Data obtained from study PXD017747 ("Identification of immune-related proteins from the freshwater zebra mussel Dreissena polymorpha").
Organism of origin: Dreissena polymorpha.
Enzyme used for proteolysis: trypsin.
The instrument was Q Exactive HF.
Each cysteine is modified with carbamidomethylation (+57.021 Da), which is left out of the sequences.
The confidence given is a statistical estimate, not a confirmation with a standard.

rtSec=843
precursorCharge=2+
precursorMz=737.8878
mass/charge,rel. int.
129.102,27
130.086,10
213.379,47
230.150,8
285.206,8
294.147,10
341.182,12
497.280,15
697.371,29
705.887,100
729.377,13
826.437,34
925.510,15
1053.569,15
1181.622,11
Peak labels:
294.147	y2
285.206	b2
497.280	b4
826.437	b7
925.510	b8
1053.569	b9
1181.622	b10
129.102	y1-H2O
130.086	y1-NH3
230.150	y2-CH4SO
705.887	parent-CH4SO++
729.377	parent-NH3++
341.182	KPD internal
Top hit: RKPDSIEVQQM(ox)K (0.99)
Modifications: oxidation on M11
Calculated mass: 1473.7610 Da
Precursor error: +0.1 ppm
Explained intensity: 78%
Observed mass: 1473.761 Da
Residues the ladder does not order: R1-K2, P3-D4, S5-E7, M11-K12